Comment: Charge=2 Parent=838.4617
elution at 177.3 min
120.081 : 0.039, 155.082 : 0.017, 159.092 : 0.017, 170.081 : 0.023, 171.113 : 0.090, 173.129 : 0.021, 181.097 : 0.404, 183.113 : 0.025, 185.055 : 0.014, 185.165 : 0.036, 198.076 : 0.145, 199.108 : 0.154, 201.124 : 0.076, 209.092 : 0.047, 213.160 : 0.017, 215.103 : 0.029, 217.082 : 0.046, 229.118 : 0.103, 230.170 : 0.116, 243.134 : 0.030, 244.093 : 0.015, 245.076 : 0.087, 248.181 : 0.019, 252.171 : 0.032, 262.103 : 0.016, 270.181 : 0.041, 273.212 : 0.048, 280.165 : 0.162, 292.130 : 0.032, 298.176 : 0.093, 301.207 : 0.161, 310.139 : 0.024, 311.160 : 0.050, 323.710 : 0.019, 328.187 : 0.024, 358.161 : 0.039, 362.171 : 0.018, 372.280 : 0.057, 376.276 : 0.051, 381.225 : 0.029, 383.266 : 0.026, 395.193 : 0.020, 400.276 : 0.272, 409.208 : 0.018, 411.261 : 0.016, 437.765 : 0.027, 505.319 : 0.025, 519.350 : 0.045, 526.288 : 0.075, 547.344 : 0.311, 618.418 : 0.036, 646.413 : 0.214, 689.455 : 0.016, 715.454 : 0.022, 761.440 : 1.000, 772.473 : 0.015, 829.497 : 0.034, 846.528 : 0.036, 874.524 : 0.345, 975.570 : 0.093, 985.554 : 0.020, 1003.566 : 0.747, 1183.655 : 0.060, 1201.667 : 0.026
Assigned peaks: {"F immonium": 120.081, "PT-CO internal": 171.113, "TV-CO internal": 173.129, "PT-H2O internal": 181.097, "TV-H2O internal": 183.113, "VI-CO internal": 185.165, "PT internal": 199.108, "TV internal": 201.124, "VI internal": 213.160, "VD internal": 215.103, "DL internal": 229.118, "whole tag": 230.170, "LE internal": 243.134, "y_2-H2O": 245.076, "a_1": 273.212, "PTV-H2O internal": 280.165, "PTV internal": 298.176, "b_1": 301.207, "VDL internal": 328.187, "y_3-H2O": 358.161, "FVD internal": 362.171, "a_2": 372.280, "b_2": 400.276, "PTVI internal": 411.261, "a_3": 519.350, "PTVID internal": 526.288, "b_3": 547.344, "a_4": 618.418, "b_4": 646.413, "b_5": 761.440, "a_6": 846.528, "b_6": 874.524, "a_7": 975.570, "b_7-H2O": 985.554, "b_7": 1003.566, "b_9-H2O": 1183.655, "b_9": 1201.667}
Possible peptides:
1. [TMT6plex]-AVFVDLEPTVIDE | 0.90
Calculated monoisotopic mass: 1674.8919 Da
Precursor mass error: +10.1 ppm
Explained intensity: 86%
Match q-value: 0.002
Residues whose order the peaks leave open: P8-T9, V10-E13

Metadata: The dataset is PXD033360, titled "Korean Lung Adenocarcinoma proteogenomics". Sampled organism(s): Homo sapiens. Experimental condition: material: lung tissue; clinical group: never-smoker lung adenocarcinoma without EGFR or ALK alteration; extract: tryptic peptides, high-pH reversed-phase fraction, global proteome; fraction: 11. Enzymatic digestion was performed using trypsin. Measured on Q Exactive (HCD).